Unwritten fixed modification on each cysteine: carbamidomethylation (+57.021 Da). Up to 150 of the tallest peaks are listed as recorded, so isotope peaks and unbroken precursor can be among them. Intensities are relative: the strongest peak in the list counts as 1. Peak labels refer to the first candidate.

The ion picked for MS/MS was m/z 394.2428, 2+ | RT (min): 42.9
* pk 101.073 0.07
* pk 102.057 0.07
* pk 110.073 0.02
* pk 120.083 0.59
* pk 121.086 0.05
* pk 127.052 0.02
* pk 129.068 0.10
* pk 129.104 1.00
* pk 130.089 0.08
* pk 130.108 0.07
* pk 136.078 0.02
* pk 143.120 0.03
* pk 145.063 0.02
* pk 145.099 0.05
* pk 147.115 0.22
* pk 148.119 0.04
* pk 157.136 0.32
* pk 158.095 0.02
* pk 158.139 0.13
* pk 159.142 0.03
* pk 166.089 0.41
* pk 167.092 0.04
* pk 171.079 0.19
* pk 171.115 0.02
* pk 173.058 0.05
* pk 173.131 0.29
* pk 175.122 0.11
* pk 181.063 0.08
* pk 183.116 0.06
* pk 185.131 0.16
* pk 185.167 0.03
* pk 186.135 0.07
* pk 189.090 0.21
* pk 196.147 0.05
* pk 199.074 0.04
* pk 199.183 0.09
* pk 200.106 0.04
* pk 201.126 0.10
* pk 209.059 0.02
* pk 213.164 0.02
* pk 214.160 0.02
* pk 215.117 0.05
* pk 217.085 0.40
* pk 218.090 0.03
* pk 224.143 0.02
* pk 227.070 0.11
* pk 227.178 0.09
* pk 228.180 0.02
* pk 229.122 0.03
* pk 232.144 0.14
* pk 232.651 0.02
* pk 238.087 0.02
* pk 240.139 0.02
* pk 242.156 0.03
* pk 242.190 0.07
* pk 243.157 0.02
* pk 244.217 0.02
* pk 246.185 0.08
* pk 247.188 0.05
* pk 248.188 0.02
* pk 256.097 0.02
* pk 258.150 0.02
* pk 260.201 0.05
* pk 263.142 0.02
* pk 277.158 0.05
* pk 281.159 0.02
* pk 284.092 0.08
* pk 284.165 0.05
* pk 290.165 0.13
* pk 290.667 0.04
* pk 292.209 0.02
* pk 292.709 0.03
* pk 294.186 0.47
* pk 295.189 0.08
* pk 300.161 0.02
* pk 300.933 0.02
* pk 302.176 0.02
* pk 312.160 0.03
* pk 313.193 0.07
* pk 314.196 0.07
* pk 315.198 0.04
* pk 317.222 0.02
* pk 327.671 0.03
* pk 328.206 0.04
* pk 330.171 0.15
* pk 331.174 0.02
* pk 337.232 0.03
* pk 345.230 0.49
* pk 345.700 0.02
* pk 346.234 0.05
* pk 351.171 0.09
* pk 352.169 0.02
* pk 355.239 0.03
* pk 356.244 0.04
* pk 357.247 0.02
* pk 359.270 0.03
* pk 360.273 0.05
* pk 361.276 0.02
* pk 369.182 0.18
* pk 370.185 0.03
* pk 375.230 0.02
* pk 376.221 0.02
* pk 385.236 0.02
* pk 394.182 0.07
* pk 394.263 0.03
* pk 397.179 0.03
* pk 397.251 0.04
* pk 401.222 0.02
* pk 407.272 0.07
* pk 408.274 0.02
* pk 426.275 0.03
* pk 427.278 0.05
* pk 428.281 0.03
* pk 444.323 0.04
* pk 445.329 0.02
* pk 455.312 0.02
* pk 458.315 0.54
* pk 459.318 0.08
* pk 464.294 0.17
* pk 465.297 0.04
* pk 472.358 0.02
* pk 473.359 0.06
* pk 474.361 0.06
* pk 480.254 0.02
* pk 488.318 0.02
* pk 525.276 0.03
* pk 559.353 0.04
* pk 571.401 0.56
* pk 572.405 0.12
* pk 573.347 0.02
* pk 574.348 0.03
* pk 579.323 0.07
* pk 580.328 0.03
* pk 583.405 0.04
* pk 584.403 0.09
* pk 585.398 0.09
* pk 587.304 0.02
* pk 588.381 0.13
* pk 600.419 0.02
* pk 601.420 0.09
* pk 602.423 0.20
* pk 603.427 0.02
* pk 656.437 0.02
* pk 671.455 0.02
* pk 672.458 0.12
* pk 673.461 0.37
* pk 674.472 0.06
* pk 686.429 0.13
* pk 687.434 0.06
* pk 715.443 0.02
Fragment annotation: y1 +R = 175.122, y2 +G = 232.144, y3 +I = 345.230, y4 +L = 458.315, y5 +L = 571.401, y6 +D = 686.429, b2 +TD = 217.085, b3 +L = 330.171, y1-NH3 = 158.095, y2-NH3 = 215.117, y3-NH3 = 328.206, b2-H2O = 199.074, b3-H2O = 312.160, a2 = 189.090, a3 = 302.176, precursor-H2O^2 = 385.236, b2 iso1 = 218.090, b3 iso1 = 331.174, y3 iso1 = 346.234, y4 iso1 = 459.318, y5 iso1 = 572.405, y6 iso1 = 687.434
Putative peptide: TDLLIGR
Confidence in the match: very high
Not ruled out: -
PTMs: none
Chemical formula: C34H62N10O11
Theoretical neutral mass: 786.4600 Da
Mass error: +14.1 ppm
Bonds covered: 6 of 6
Protein: LacI family transcriptional regulator (CNY62_02915, A0A1D2LHB6)
Protein positions: 250-256
Taxon: Brochothrix thermosphacta
Neutral mass: 786.471 Da
Order not fixed by the main ion series: none

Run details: Conditions of this sample: material: bacterial cells; medium: meat simulation medium; time: exponential growth phase. The protease used was trypsin. Which instrument and fragmentation? Q Exactive HF-X and HCD.